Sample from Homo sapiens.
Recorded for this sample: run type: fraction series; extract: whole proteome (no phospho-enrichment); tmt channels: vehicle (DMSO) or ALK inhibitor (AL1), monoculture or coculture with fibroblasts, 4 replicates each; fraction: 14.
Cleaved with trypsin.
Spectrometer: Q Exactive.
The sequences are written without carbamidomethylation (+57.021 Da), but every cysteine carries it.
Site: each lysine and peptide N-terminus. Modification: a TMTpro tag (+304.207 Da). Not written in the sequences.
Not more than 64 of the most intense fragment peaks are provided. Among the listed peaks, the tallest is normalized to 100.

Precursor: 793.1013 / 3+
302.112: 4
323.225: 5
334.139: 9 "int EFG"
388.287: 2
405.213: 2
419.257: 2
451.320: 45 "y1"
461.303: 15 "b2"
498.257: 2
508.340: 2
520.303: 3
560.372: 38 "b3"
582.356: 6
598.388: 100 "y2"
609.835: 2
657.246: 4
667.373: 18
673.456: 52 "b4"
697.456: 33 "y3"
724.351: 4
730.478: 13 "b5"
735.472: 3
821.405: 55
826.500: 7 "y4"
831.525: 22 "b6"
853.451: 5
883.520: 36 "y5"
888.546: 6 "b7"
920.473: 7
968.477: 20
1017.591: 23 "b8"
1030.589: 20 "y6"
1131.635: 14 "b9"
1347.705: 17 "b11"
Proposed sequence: GVVIGTGENSEFGEVFK
Estimated probability: 99%
Alternatives: none found
Modified residues: only the fixed ones
Molecular formula: C95[13C]14H171N21[15N]4O33
Calculated mass: 2376.2822 Da
Share of listed intensity explained: 76%
Backbone bonds with an ion: 14 of 16
Protein match: Calcium-transporting ATPase type 2C member 1 (ATP2C1, P98194)
Residues: 230-246
Taxon: Homo sapiens
Order not fixed by the main ion series: G1-V2, S10-E11